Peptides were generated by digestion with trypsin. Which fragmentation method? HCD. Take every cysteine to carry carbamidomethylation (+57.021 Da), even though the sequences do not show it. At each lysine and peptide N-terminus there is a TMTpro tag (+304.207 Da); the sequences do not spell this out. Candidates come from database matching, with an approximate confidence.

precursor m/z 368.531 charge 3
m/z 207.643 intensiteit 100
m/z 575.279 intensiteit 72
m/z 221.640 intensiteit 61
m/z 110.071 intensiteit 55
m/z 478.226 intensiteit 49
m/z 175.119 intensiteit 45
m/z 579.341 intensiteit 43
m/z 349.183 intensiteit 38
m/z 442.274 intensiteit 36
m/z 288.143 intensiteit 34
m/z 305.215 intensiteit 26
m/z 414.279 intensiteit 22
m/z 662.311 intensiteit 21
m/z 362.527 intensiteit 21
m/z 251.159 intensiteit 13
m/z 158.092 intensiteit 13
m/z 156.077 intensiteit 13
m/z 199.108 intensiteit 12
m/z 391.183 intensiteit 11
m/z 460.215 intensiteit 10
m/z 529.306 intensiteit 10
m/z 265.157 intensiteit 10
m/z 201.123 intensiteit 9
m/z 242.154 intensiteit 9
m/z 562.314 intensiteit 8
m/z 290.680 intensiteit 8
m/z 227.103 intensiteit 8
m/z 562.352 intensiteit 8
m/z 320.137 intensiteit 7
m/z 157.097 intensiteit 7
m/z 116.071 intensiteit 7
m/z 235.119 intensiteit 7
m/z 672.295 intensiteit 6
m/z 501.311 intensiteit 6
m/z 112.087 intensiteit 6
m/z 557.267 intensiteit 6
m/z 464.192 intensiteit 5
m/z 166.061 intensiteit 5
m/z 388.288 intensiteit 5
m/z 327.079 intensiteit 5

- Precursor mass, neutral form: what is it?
  1102.571 Da, the result of (m/z minus 1.00728) times 3.

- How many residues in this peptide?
  It contains 7 residues.

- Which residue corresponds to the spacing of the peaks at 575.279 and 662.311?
  The spacing comes out at 87.032. That corresponds to serine (S), residue mass 87.032.

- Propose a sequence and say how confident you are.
  HSPESSR
Chance of being right: 0.99

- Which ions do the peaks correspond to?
  imm H 110.07, imm R-17 112.09, y_1-17 158.09, y_1 175.12, int PE-28 199.11, b_1(2+) 221.64, int PE 227.10, b_2(2+) 265.16, y_5(2+) 288.14, intact tag 305.22, y_3 349.18, parent-18(3+) 362.53, a_1 414.28, b_1 442.27, y_4-18 460.22, y_4 478.23, a_2 501.31, b_2 529.31, y_5-18 557.27, y_5 575.28, y_6 662.31

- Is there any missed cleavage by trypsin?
  Zero.